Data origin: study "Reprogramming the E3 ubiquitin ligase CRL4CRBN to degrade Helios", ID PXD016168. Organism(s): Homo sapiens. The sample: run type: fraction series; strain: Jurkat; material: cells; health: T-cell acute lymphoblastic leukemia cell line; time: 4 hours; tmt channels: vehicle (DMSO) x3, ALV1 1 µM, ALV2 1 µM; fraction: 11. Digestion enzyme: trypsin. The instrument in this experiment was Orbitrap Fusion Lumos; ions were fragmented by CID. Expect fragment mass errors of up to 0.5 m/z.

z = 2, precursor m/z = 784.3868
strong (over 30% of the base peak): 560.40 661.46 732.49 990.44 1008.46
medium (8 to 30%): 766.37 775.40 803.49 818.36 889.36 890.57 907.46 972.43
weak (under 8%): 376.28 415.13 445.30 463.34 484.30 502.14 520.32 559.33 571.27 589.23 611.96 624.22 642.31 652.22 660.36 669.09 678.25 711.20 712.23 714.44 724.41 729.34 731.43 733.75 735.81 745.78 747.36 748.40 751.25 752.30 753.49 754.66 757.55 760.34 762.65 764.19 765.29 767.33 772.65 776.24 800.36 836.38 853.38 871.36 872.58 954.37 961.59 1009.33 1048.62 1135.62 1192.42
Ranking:
1. ETDSSSASAATPSK[+229.1629] (0.99)
Mods: a TMT 6/10/11-plex tag on K14
Chemical formula: C60[13C]4H107N16[15N]O28
Theoretical neutral mass: 1566.7576 Da
Explained intensity: 77%
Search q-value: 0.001
Measured neutral mass: 1566.759 Da
Peak identities:
y3 560.40
y4 661.46
y5 732.49
b11 1008.46
b11-18 990.44
y7 890.57
b10 907.46
precursor-18^2 775.40
y6 803.49
b10-18 889.36
b9-18 818.36
b9 836.38
y8 961.59
y9 1048.62
b7 678.25
b8-18 747.36
b8 765.29
y1 376.28
y5-18 714.44
y10-18^2 559.33
b11+i 1009.33
b8-18+i 748.40